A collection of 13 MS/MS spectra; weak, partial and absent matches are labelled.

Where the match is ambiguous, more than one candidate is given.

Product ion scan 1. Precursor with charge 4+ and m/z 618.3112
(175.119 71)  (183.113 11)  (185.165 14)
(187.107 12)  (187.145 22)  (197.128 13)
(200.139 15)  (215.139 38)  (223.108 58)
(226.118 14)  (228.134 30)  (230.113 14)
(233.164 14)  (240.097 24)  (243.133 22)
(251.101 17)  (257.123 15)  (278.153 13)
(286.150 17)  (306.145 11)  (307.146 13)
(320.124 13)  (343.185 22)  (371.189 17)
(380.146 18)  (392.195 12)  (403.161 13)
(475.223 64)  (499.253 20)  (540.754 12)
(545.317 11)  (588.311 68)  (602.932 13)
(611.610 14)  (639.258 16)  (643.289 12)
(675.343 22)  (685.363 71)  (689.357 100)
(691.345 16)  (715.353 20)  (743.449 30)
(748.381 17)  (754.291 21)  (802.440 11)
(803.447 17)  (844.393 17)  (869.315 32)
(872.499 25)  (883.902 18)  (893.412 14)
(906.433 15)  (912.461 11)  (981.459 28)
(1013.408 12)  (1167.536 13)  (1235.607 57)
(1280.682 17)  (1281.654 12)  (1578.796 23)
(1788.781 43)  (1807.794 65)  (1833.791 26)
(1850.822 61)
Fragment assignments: 278.153 y2 +MK; 392.195 y3 +N; 715.353 y6 +SHV; 844.393 y7 +E; 981.459 y8 +H; 1167.536 y9 +W; 691.345 y11++ +TL; 243.133 b2 +IE; 371.189 b3 +Q; 499.253 b4 +Q; 215.139 a2; 1235.607 parent++
Match: IEQQYQSVLTLWHESHVNMK
Probability correct: 0.90
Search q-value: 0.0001 | Organism: Rattus norvegicus

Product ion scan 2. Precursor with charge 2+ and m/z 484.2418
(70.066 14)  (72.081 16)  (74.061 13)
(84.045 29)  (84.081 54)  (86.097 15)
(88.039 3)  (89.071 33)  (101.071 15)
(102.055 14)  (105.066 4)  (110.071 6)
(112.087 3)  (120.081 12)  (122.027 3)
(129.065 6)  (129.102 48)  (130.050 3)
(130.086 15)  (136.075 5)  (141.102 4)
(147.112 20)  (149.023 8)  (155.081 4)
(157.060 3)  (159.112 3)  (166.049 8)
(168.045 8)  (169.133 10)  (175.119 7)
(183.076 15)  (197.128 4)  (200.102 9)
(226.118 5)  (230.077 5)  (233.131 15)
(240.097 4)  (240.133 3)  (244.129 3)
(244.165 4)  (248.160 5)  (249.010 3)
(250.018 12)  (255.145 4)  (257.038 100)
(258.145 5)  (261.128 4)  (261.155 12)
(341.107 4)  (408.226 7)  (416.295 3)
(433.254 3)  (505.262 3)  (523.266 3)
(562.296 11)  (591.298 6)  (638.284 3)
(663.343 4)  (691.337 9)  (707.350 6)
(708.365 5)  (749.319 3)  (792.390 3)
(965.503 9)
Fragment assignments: 147.112 y1 +K; 248.160 y2 +T; 505.262 y4 +EQ; 707.350 y6 +TT; 261.128 b2 +M(+15.99)L; 129.102 y1-H2O; 130.086 y1-NH3; 244.129 y4-H2O++; 197.128 b2-CH4SO; 233.131 a2; 74.061 imm T; 84.045 imm E-H2O; 84.081 imm K-NH3; 86.097 imm L/I; 101.071 imm Q; 102.055 imm E
Match: M(+15.99)LTTEQTK
Probability correct: 0.90
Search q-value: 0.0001 | Organism: Rattus norvegicus

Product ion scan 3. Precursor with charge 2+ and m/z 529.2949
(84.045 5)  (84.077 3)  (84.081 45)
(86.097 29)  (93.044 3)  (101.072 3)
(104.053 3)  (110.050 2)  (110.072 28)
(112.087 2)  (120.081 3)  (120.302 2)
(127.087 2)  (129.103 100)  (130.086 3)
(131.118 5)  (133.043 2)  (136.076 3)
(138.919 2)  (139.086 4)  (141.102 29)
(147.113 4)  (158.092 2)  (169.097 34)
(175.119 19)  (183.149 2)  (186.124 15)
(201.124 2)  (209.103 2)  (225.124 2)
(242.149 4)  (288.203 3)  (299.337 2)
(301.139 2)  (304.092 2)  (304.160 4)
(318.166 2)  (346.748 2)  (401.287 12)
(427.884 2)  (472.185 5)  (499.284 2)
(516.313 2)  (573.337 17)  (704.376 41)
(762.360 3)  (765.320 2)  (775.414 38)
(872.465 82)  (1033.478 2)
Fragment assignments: 175.119 y1 +R; 288.203 y2 +I; 401.287 y3 +I; 516.313 y4 +D; 573.337 y5 +G; 704.376 y6 +M; 775.414 y7 +A; 872.465 y8 +P; 186.124 b2 +GK; 158.092 y1-NH3; 499.284 y4-NH3; 169.097 b2-NH3; 472.185 int. PAMGD; 84.081 imm K-NH3; 86.097 imm L/I; 104.053 imm M; 112.087 imm R-NH3
Match: GKPAMGDIIR
Probability correct: 0.99
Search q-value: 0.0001 | Organism: Rattus norvegicus

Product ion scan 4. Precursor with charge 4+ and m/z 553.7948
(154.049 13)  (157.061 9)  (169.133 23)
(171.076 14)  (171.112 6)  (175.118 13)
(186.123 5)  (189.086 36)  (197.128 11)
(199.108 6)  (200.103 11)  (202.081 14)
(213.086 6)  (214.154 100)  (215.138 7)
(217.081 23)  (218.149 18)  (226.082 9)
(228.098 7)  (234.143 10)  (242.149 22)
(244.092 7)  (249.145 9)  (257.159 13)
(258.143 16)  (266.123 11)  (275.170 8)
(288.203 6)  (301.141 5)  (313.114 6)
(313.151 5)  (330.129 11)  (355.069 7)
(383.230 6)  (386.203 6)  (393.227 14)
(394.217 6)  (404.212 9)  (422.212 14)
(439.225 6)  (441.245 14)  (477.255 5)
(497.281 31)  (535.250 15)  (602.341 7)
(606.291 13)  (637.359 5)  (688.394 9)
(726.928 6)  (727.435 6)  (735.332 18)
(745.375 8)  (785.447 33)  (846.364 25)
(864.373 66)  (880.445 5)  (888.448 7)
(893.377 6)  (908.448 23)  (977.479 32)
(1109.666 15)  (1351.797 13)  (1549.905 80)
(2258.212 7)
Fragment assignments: 234.143 y2 +SK; 688.394 y8; 785.447 y9 +P; 393.227 y9++; 1109.666 y12 +PVK; 1351.797 y15 +GGK; 726.928 y16++ +T; 1549.905 y17 +P; 217.081 b2 +SE; 313.114 b3-H2O; 189.086 a2; 200.103 int. GAA; 313.151 int. PTGG; 439.225 int. PGAAAA; 441.245 int. PTGGK; 727.435 y16++ isotope
Match: SENSSSAPTGGKPVKPGAAAALSK
Probability correct: 0.90
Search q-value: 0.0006 | Organism: Rattus norvegicus

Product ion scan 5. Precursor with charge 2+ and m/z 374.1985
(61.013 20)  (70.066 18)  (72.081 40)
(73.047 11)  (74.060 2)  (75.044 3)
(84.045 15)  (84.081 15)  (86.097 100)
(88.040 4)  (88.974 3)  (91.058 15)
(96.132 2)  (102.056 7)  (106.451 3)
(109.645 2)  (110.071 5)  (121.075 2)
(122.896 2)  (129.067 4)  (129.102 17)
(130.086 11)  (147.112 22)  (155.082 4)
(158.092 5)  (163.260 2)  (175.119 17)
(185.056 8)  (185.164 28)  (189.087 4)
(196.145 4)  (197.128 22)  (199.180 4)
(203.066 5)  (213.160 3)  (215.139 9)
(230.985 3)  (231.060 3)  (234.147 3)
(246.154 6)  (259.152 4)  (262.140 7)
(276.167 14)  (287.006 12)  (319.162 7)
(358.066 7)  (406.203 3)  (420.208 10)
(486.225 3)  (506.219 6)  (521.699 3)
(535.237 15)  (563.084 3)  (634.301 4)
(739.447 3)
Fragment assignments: 147.112 y1 +K; 262.140 y2 +D; 319.162 y3 +G; 420.208 y4 +T; 535.237 y5 +D; 634.301 y6 +V; 213.160 b2 +LV; 129.102 y1-H2O; 130.086 y1-NH3; 185.164 a2; 72.081 imm V; 74.060 imm T; 84.081 imm K-NH3; 86.097 imm L/I; 88.040 imm D
Match: LVDTGDK
Probability correct: 0.99
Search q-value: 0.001

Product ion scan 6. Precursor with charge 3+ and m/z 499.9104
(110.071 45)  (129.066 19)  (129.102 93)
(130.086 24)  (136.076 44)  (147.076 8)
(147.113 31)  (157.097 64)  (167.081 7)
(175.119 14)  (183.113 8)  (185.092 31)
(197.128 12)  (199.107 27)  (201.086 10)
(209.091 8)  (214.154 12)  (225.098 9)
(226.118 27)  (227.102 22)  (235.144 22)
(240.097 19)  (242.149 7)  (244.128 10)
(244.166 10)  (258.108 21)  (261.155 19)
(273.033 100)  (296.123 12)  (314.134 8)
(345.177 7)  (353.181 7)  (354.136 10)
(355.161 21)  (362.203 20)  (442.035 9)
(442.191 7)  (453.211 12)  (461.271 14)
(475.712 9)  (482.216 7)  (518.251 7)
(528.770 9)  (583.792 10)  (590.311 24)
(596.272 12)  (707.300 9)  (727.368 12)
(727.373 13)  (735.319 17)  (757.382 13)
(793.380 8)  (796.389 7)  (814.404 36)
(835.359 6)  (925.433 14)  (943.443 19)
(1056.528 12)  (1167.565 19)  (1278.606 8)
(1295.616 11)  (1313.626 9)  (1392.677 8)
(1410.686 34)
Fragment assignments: 147.113 y1 +K; 261.155 y2 +N; 362.203 y3 +T; 461.271 y4 +V; 590.311 y5 +E; 727.373 y6 +H; 814.404 y7 +S; 943.443 y8 +E; 1056.528 y9 +I; 528.770 y9++; 1313.626 y11 +EQ; 1410.686 y12 +P; 185.092 b2 +SP; 314.134 b3 +E; 442.191 b4 +Q; 129.102 y1-H2O; 130.086 y1-NH3; 244.128 y2-NH3; 345.177 y3-NH3; 796.389 y7-H2O; 925.433 y8-H2O; 1167.565 y10-NH3; 583.792 y10-H2O++; 1295.616 y11-H2O; 1392.677 y12-H2O; 167.081 b2-H2O; 296.123 b3-H2O; 157.097 a2; 199.107 int. PE-CO; 209.091 int. PE-H2O; 214.154 int. QI-CO; 225.098 int. SH; 227.102 int. PE; 240.097 int. EQ-H2O; 242.149 int. QI; 258.108 int. EQ; 355.161 int. PEQ; 453.211 int. SHEV; 110.071 imm H
Match: SPEQIESHEVTNK
Probability correct: 0.99
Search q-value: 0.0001

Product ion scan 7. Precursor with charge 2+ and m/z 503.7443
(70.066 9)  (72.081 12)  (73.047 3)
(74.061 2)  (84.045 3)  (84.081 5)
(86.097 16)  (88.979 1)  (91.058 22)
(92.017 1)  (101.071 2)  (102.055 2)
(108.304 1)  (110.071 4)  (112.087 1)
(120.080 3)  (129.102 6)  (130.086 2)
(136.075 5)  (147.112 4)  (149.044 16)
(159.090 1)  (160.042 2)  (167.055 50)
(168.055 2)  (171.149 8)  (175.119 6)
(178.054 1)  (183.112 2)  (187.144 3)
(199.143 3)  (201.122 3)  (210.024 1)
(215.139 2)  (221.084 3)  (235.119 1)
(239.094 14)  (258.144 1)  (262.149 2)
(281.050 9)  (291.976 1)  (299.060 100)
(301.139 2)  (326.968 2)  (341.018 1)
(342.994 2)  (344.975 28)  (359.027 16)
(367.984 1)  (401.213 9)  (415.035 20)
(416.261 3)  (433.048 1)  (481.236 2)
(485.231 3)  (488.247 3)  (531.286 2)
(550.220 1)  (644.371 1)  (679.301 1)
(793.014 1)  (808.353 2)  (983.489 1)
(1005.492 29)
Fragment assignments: 175.119 y1 +R; 401.213 y3 +PE; 679.301 y5 +YD; 808.353 y6 +E; 199.143 b2 +VV; 171.149 a2; 70.066 imm P; 72.081 imm V; 84.045 imm E-H2O; 102.055 imm E; 112.087 imm R-NH3; 136.075 imm Y
Match: VVEYDPER
Probability correct: 0.90
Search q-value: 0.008 | Organism: Rattus norvegicus

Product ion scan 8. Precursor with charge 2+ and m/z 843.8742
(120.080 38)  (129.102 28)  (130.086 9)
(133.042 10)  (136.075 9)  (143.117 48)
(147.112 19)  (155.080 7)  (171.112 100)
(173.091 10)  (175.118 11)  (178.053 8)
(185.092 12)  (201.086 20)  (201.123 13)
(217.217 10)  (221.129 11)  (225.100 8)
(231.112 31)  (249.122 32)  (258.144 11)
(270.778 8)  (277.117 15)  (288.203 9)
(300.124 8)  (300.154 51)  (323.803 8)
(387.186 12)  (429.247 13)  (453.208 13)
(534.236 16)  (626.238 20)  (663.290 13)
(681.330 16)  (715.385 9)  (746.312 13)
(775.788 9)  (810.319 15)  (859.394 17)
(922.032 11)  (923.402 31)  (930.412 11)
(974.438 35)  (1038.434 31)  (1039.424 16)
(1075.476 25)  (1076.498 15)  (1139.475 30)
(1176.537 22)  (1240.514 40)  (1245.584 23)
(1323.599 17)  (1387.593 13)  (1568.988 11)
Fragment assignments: 147.112 y1 +K; 534.236 y4 +EEE; 663.290 y5 +E; 810.319 y6 +M(+15.99); 923.402 y7 +L; 1038.434 y8 +D; 1139.475 y9 +T; 1240.514 y10 +T; 1387.593 y11 +F; 171.112 b2 +VA; 300.154 b3 +E; 129.102 y1-H2O; 130.086 y1-NH3; 258.144 y2-H2O; 387.186 y3-H2O; 453.208 y7-H2O++; 1075.476 y9-CH4SO; 1323.599 y11-CH4SO; 143.117 a2; 173.091 int. AE-CO; 201.086 int. AE; 221.129 int. FT-CO; 231.112 int. FT-H2O; 249.122 int. FT; 277.117 int. EF; 120.080 imm F
Match: VAEFTTDLM(+15.99)EEEEK
Probability correct: 0.99
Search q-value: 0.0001 | Organism: Rattus norvegicus

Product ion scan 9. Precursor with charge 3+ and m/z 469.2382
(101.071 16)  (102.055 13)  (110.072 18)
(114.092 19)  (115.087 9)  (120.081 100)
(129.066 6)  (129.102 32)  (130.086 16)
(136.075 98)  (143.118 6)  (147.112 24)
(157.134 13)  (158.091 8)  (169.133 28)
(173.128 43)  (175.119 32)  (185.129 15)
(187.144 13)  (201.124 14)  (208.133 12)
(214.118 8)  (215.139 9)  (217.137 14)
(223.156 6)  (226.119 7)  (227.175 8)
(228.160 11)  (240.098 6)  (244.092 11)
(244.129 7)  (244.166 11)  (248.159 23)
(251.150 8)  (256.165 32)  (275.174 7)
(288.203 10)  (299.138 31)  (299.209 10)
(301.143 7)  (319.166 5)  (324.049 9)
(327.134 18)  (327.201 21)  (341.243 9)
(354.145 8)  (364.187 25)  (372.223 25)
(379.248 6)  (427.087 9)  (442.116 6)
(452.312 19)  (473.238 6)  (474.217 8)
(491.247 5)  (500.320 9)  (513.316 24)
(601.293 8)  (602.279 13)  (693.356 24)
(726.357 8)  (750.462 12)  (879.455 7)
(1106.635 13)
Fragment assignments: 147.112 y1 +K; 248.159 y2 +T; 491.247 y4 +QD; 879.455 y7 +FIQ; 201.124 b2 +SL; 364.187 b3 +Y; 129.102 y1-H2O; 130.086 y1-NH3; 473.238 y4-H2O; 474.217 y4-NH3; 601.293 y5-H2O; 602.279 y5-NH3; 173.128 a2; 101.071 imm Q; 120.081 imm F; 136.075 imm Y
Match: SLYYFIQQDTK
Probability correct: 0.99
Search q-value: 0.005

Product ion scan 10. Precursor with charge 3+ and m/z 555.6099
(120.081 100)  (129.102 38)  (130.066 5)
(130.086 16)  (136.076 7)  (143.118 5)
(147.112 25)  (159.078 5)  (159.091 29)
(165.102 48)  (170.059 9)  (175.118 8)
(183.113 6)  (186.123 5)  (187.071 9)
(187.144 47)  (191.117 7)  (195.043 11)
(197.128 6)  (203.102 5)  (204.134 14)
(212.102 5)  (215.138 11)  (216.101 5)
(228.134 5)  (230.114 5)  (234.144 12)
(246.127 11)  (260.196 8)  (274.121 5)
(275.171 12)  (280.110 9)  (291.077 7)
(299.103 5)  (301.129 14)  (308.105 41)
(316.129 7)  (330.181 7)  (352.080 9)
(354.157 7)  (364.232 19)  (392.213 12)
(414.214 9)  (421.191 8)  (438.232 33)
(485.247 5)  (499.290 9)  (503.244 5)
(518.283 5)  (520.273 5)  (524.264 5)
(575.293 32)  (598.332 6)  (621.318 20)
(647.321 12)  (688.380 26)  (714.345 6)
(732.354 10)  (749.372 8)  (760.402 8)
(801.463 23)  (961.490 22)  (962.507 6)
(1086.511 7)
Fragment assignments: 147.112 y1 +K; 234.144 y2 +S; 392.213 y4 +SA; 520.273 y5 +Q; 621.318 y6 +T; 749.372 y7 +Q; 215.138 b2 +TL; 129.102 y1-H2O; 130.086 y1-NH3; 503.244 y5-NH3; 732.354 y7-NH3; 197.128 b2-H2O; 187.144 a2; 159.091 imm W
Match: TLWETGEVQTQSASK
Probability correct: 0.99
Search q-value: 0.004 | Organism: Rattus norvegicus

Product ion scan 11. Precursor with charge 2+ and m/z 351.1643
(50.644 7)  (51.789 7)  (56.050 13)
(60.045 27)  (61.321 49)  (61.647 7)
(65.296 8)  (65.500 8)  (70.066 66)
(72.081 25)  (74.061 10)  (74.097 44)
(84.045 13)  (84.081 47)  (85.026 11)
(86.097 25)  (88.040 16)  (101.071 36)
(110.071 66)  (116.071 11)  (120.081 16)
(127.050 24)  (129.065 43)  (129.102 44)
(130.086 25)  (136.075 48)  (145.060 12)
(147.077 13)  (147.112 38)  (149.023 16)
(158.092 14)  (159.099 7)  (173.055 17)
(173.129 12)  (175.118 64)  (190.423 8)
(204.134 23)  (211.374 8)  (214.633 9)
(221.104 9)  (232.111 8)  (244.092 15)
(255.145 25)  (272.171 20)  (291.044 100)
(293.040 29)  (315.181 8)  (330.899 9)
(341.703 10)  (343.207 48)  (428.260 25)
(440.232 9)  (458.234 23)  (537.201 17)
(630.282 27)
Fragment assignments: no ion series assigned
Match: no confident match

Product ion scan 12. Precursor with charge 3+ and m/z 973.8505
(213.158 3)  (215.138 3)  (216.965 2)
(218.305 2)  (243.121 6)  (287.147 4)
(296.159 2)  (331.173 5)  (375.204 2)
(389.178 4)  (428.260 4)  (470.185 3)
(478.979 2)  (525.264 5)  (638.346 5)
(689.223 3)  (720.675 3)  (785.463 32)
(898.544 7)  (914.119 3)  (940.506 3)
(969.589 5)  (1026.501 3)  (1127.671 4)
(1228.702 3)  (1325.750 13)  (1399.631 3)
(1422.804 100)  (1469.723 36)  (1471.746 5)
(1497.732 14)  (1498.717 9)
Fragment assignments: 428.260 y4; 785.463 y7 +PFL; 898.544 y8 +L; 969.589 y9 +A; 1228.702 y12 +TSA; 1325.750 y13 +P; 1422.804 y14 +P; 215.138 b2 +TL; 1497.732 b15; 1469.723 a15; 296.159 int. PPT; 525.264 int. PPTSAA
Match: TLSSPNNRPSGEASVPPTSAALPFLPVGR
Probability correct: 0.90
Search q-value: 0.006 | Organism: Rattus norvegicus

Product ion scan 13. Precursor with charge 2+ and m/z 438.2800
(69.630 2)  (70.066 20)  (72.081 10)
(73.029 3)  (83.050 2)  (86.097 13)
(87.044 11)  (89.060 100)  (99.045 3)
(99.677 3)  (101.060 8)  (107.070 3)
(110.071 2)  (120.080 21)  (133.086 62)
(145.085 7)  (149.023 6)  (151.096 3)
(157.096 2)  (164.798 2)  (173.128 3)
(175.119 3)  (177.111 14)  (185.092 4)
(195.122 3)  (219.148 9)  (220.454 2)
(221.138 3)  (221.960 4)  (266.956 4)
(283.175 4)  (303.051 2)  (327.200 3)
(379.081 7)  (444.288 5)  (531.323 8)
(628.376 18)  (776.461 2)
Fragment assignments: no ion series assigned
Match: no peptide assigned

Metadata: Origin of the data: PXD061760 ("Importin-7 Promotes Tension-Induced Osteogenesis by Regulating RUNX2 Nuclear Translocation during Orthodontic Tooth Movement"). Sample species: Rattus norvegicus. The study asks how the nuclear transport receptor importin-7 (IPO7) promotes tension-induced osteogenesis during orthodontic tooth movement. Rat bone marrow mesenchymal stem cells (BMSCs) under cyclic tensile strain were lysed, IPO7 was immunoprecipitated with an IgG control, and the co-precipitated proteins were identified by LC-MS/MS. Digested with trypsin. Spectra were acquired on Q Exactive. Peaks come from MaxQuant's processed lists, in which most multiply charged fragments are given as 1+.